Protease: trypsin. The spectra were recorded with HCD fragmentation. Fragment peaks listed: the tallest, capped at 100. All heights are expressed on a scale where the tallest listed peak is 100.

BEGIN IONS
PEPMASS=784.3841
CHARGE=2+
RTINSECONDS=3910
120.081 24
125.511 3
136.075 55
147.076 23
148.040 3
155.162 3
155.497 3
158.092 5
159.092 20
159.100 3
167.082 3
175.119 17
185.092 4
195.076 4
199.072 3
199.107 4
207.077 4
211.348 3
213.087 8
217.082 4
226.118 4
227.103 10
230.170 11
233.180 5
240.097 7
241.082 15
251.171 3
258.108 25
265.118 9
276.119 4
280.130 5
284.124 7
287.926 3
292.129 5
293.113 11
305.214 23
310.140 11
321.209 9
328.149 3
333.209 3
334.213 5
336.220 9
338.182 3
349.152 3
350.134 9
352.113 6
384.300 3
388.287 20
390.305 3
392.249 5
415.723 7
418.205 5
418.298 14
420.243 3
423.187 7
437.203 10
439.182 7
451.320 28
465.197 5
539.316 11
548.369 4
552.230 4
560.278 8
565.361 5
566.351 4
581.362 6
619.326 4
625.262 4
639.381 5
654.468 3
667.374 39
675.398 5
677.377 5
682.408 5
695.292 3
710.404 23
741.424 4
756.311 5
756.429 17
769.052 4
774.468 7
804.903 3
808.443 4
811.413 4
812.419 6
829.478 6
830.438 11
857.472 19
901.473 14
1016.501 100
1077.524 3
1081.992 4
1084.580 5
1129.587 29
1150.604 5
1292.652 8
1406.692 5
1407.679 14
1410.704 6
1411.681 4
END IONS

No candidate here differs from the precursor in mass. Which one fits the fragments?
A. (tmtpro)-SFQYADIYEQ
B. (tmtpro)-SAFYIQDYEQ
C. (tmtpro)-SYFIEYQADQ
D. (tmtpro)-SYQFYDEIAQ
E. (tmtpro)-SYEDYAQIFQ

A

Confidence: firm, 99%
Explained peaks:
120.081	imm. F
136.075	imm. Y
147.076	y1
258.108	y2-H2O
276.119	y2
305.214	whole tag
350.134	YAD internal
392.249	b1
439.182	y3
539.316	b2
639.381	a3
667.374	b3
830.438	b4
901.473	b5
1016.501	b6
1129.587	b7
1292.652	b8